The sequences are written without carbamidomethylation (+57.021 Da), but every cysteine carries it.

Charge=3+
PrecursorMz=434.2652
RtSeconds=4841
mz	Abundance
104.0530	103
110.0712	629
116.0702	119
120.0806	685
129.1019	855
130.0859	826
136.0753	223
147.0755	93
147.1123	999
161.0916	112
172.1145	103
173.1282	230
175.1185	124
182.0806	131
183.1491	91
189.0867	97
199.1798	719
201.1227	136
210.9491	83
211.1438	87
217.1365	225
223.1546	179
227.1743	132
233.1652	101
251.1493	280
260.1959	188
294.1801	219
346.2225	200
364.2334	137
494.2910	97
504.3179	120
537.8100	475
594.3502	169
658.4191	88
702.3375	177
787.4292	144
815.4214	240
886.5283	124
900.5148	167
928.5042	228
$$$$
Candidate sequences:
  ILSTLDRELLK, 0.99
Calculated monoisotopic mass: 1299.7762 Da
Bonds covered: 8 of 10
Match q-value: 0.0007
Protein match: 26S proteasome regulatory subunit 6B homolog (DASC09_022600, A0AAV5QKA2)
Residues: 117-127
Precursor neutral mass: 1299.774 Da
Residues the ladder does not order: L5-D6, R7-E8
Peak annotations:
y1-H2O 129.1019
y1-NH3 130.0859
y1 147.1123
a2 199.1798
b2 227.1743
y2 260.1959
y8^2 494.2910
y9^2 537.8100
y10^2 594.3502
y5 658.4191
y7 886.5283
a8 900.5148
b8 928.5042

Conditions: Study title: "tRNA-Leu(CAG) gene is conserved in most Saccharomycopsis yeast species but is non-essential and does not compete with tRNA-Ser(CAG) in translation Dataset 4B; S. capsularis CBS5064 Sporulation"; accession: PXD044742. In terms of species, the sample is from Saccharomycopsis capsularis. The study asks whether the conserved tRNA-Leu(CAG) gene of Saccharomycopsis yeasts causes CUG codons to be read as leucine as well as serine, particularly in meiosis and sporulation genes. This dataset holds shotgun proteomics of sporulating Saccharomycopsis capsularis strain CBS 5064 cultures, searched for CUG-site amino acid identity. Conditions of this sample: strain: CBS 5064; material: cells; treatment: sporulation conditions; medium: YM agar; time: 24 days at 25 °C. Cleavage enzyme: trypsin. The fragmentation method was HCD, and the measurements were made on Q Exactive.